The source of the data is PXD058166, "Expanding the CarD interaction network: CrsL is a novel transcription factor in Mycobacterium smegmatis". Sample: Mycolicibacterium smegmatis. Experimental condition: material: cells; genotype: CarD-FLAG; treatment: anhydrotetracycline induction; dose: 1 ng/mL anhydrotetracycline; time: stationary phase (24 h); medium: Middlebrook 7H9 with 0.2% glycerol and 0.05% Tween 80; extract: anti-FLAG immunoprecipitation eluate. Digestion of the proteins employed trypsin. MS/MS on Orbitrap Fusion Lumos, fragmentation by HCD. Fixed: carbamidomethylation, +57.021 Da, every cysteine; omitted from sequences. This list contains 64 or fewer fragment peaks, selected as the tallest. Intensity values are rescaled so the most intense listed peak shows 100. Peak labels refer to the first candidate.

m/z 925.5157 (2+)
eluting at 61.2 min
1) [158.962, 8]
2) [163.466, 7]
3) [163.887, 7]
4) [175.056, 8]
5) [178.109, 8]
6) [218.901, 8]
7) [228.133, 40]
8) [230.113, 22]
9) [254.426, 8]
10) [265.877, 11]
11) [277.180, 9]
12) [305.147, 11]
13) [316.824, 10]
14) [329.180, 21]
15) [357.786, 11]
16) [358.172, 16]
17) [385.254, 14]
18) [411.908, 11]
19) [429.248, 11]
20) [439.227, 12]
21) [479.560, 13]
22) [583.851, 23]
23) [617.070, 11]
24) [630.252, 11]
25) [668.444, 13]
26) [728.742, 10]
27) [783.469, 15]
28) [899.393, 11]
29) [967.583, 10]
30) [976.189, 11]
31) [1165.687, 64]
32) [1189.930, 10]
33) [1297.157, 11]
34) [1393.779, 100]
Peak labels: 385.254 [y3], 668.444 [y6], 783.469 [y7], 967.583 [y9], 1165.687 [y11], 1393.779 [y13], 228.133 [b2], 329.180 [b3], 439.227 [b5-H2O], 230.113 [int QT], 358.172 [int QTGA]
Best hit: VQTGAPMPTLADAVLPLR
Match probability: 90%
PTMs: none
Precursor mass error: +2.0 ppm
Matched intensity: 58%
Bond coverage: 8 of 17
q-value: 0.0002
Protein: Molybdopterin molybdenumtransferase (moeA1, I7GE74)
Position in protein: 100-117
Organism: Mycolicibacterium smegmatis